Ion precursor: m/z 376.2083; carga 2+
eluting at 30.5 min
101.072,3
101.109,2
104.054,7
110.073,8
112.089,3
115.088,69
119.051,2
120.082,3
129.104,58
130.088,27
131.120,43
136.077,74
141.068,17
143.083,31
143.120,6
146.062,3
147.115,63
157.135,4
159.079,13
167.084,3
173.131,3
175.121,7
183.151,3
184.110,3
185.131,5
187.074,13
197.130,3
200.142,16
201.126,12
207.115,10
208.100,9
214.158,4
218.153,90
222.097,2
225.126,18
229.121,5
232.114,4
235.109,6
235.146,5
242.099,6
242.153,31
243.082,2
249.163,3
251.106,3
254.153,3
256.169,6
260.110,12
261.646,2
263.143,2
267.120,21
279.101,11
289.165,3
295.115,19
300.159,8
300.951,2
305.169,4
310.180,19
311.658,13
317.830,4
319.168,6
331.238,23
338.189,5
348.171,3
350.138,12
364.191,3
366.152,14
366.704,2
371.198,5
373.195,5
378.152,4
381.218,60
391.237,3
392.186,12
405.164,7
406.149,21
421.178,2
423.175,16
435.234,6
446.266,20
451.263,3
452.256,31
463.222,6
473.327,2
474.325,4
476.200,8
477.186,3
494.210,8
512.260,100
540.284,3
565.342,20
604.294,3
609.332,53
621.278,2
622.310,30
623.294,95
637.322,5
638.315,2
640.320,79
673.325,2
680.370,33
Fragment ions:
  218.153 y2
  136.077 Y immonium
  115.088 a2
  147.115 y1
  129.104 y1-H2O
  609.332 y5
  680.370 y6
  143.083 b2
  130.088 y1-NH3
  331.238 y3
  446.266 y4
  200.142 y2-H2O
  201.126 y2-NH3
  392.186 int. YDI
  350.138 int. AYD
  463.222 int. AYDI
  305.169 y5^2
  421.178 b4
  101.109 K immonium
Possible identities:
* AAYDIAK (high, 99%)
Calculated monoisotopic mass: 750.3912 Da | Mass error: +14.4 ppm | Share of listed intensity explained: 39% | Protein match: Diaminopimelate decarboxylase (lysA, A0ABS7V2J7) | Taxon: Leuconostoc gelidum | Precursor neutral mass: 750.402 Da | Residues whose order the peaks leave open: none
Another precursor seems to contribute: ADIAAYK (2+), giving b2 187.074, b3 300.159, y2 310.180, b4 371.198, y3 381.218, y4 452.256, y5 565.342

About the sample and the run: Conditions of this sample: material: bacterial cells; medium: meat simulation medium; time: exponential growth phase. Protease: trypsin. The spectra come from Q Exactive HF-X, and fragmentation was by HCD.